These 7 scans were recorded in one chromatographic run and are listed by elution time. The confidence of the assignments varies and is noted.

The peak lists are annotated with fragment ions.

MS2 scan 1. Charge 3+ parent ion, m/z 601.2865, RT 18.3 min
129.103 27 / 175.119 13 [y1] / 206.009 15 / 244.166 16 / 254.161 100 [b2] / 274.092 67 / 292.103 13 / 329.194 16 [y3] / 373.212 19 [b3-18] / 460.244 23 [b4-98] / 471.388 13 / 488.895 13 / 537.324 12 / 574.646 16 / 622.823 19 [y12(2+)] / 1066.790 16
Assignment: RPHS[Phospho]PTTGSSQTRPGR, 90%
Calculated monoisotopic mass: 1800.8381 Da
Mass error: -0.2 ppm
Bond coverage: 4 of 15

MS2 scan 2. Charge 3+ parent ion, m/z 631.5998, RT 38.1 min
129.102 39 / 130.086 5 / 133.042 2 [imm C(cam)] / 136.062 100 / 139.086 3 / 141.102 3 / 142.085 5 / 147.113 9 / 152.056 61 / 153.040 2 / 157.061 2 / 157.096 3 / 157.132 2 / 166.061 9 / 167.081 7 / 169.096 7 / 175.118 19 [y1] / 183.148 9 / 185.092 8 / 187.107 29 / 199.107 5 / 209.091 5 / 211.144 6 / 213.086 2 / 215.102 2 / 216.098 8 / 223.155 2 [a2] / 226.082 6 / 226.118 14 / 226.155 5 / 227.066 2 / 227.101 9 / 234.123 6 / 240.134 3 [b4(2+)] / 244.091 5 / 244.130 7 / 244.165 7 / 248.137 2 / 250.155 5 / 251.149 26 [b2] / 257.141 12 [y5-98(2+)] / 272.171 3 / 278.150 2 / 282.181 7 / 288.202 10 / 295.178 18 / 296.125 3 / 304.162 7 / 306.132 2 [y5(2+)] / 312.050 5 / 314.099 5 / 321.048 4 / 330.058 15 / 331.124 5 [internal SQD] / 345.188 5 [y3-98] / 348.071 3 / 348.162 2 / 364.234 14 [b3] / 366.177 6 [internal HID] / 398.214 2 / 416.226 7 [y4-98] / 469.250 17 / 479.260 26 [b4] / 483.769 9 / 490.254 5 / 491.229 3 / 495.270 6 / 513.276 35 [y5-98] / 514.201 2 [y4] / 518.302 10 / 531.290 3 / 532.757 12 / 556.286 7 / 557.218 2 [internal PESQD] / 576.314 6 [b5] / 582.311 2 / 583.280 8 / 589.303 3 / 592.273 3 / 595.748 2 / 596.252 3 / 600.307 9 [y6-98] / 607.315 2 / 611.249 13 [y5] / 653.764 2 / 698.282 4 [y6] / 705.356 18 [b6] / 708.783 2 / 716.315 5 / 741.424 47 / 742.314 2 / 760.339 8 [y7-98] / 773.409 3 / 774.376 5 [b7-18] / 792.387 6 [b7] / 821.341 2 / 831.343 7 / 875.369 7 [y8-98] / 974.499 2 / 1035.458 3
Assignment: IHIDPESQDC[Carbamidomethyl]SPATS[Phospho]R, 80% / IHIDPESQDC[Carbamidomethyl]SPAT[Phospho]SR, 20%
The doubt is over which residue is modified.

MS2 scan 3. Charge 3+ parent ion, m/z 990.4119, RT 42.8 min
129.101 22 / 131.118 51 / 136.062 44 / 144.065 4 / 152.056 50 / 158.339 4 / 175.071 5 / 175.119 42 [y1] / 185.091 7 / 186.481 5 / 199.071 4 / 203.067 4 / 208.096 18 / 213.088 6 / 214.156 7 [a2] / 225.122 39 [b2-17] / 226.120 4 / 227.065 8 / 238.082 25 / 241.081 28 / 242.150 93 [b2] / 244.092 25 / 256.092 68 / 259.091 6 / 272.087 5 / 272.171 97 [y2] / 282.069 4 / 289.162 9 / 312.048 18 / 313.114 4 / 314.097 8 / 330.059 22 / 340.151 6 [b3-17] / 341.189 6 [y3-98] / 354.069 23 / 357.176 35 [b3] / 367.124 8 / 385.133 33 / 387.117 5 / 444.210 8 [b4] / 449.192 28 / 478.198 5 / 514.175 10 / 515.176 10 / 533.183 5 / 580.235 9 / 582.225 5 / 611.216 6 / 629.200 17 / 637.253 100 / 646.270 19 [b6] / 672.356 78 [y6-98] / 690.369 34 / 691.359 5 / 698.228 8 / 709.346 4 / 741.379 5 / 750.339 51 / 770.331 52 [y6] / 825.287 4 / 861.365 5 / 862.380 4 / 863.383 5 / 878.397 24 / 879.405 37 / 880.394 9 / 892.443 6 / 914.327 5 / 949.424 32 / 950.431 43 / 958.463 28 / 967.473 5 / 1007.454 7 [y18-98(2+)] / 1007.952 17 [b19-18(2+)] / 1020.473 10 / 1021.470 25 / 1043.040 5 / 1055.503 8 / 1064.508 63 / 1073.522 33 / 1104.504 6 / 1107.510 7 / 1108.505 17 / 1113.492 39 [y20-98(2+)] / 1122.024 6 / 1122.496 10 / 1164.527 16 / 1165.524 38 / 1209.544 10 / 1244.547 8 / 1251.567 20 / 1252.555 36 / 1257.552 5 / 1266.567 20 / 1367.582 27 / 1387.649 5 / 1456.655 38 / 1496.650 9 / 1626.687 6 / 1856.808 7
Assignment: LQDSSDPDTGSEEEVSSRLS[Phospho]PPHS[Phospho]PR, 70% / LQDSSDPDTGSEEEVSS[Phospho]RLSPPHS[Phospho]PR, 5% / LQDSSDPDTGSEEEVS[Phospho]SRLSPPHS[Phospho]PR, 5%
The doubt is over which residue is modified.

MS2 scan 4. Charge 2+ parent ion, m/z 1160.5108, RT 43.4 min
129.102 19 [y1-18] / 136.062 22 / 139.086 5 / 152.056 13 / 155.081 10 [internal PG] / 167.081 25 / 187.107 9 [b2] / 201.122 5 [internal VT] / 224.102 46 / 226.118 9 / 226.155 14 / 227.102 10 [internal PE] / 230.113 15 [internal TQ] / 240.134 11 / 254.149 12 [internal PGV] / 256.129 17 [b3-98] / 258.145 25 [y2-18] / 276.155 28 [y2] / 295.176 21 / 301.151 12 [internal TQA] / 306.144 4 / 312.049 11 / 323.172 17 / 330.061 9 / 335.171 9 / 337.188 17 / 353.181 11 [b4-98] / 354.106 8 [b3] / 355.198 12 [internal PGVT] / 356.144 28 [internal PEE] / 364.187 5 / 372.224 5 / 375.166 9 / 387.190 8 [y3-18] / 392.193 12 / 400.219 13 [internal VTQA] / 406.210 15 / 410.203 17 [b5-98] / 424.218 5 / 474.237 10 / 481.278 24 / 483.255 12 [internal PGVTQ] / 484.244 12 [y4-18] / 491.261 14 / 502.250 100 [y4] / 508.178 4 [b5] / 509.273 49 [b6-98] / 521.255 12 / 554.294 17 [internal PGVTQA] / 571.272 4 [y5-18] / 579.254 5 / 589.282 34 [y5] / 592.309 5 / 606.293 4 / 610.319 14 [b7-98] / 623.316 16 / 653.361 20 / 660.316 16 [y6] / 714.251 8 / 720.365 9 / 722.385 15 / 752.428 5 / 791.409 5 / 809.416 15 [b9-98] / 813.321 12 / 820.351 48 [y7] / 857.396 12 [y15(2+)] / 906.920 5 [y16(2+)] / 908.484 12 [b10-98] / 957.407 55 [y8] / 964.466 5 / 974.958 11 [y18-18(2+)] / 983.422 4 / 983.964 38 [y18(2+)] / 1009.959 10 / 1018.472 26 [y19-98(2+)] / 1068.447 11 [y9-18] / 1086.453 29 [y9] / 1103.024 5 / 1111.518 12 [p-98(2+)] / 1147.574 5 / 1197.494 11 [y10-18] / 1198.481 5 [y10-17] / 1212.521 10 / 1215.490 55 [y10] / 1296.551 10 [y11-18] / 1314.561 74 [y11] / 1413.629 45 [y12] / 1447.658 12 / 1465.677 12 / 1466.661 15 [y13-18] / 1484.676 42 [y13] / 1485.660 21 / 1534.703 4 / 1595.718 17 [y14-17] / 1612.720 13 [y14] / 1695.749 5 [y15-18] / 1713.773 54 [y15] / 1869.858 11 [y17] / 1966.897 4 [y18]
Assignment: SVS[Phospho]PGVTQAVVEEHC[Carbamidomethyl]ASPEEK, 99%
Calculated monoisotopic mass: 2319.0090 Da
Mass error: -0.8 ppm
Bond coverage: 17 of 20

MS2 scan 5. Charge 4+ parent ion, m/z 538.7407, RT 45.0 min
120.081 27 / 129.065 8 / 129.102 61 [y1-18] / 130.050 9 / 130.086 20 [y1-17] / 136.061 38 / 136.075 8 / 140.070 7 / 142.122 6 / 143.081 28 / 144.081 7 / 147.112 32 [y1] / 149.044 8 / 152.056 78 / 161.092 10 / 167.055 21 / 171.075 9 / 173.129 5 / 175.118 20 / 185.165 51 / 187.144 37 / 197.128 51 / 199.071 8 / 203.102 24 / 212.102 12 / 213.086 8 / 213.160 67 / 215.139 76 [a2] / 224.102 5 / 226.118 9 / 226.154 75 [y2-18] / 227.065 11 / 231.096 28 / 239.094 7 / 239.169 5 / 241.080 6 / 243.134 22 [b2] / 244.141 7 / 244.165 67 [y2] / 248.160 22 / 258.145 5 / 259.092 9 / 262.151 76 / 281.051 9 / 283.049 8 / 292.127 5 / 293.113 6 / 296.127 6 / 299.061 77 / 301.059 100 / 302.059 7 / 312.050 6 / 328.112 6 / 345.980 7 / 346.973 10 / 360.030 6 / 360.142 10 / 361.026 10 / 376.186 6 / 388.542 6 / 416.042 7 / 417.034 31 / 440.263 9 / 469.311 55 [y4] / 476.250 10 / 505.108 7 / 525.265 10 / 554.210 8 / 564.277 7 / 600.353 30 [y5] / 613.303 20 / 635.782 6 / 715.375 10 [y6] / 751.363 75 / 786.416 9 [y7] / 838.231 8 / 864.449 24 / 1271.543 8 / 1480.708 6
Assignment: EIITEEPS[Phospho]EEEADMPKPK, 55% / EIIT[Phospho]EEPSEEEADMPKPK, 35%
The doubt is over which residue is modified.

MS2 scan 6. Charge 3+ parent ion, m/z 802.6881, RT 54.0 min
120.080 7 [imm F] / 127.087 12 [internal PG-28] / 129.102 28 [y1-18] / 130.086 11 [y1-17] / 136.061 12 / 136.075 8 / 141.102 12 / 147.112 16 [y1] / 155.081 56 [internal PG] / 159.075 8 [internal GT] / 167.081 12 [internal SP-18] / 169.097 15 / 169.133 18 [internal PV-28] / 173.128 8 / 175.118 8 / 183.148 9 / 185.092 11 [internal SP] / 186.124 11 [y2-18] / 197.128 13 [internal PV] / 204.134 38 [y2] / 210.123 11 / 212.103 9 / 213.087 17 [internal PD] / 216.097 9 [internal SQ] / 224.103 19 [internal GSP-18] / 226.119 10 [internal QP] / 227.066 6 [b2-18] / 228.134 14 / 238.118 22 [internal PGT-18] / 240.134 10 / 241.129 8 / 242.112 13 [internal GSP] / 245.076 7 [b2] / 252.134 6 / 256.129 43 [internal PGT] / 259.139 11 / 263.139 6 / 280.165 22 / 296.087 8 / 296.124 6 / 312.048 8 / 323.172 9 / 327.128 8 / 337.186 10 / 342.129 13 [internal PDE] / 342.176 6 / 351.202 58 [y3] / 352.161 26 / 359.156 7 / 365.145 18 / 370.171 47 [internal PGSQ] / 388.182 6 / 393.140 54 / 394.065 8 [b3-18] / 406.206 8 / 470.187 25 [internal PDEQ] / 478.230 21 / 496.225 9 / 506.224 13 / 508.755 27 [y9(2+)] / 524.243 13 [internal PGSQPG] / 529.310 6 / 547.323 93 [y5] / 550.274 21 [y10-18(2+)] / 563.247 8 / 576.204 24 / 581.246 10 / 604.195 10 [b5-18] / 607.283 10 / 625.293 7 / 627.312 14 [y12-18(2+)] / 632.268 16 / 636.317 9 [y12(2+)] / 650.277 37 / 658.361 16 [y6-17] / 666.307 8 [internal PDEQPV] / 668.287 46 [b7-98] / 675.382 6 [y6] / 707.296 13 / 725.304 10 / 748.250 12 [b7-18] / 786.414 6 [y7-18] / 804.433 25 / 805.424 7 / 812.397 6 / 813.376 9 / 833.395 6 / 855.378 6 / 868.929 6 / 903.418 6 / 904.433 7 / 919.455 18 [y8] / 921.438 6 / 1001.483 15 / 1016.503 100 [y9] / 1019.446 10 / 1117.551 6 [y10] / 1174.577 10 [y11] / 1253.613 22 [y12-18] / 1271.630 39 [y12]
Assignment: EDS[Phospho]PLGSPGSQPGTPDEQPVFGK, 95%
Calculated monoisotopic mass: 2405.0424 Da
Mass error: +0.0 ppm
Bond coverage: 11 of 22

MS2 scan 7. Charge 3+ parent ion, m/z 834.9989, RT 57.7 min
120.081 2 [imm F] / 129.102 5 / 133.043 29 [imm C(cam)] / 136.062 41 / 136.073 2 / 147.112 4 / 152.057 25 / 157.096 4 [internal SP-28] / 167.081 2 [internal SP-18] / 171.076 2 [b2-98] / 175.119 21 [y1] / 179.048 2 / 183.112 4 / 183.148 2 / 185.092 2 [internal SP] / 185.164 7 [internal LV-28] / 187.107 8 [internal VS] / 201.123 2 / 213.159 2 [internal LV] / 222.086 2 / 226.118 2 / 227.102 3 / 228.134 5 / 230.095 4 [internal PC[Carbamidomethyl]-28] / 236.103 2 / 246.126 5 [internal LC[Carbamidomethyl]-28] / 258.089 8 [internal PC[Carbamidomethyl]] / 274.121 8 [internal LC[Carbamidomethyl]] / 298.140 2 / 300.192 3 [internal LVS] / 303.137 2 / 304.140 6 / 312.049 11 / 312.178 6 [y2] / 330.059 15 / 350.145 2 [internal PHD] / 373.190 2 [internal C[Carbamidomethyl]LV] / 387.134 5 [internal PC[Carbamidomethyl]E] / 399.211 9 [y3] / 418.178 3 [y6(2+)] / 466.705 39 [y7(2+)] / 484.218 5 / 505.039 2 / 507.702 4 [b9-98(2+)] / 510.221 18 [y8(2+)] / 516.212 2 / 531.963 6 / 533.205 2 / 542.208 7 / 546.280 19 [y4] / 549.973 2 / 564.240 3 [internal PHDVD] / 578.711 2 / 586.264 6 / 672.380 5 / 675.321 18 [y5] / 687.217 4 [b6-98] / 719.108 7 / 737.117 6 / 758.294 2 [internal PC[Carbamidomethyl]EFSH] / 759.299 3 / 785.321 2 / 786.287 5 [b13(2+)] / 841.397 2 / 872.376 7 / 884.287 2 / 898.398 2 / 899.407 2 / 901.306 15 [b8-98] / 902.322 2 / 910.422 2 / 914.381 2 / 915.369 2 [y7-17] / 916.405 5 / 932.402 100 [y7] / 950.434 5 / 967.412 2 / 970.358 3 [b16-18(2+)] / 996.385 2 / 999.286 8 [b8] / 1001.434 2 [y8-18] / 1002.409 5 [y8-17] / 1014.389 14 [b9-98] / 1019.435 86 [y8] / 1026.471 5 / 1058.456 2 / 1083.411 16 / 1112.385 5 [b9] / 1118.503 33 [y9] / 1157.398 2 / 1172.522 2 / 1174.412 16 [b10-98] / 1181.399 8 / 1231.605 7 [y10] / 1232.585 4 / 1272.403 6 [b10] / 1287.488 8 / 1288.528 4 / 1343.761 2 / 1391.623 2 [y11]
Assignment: S[Phospho]TS[Phospho]PHDVDLC[Carbamidomethyl]LVSPC[Carbamidomethyl]EFSHR, 70% / ST[Phospho]S[Phospho]PHDVDLC[Carbamidomethyl]LVSPC[Carbamidomethyl]EFSHR, 30%
The doubt is over which residue is modified.

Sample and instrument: Species of origin: Mus musculus. The sample: extract: phosphopeptides (titanium dioxide enrichment). Digested with trypsin. Instrument used: Q Exactive.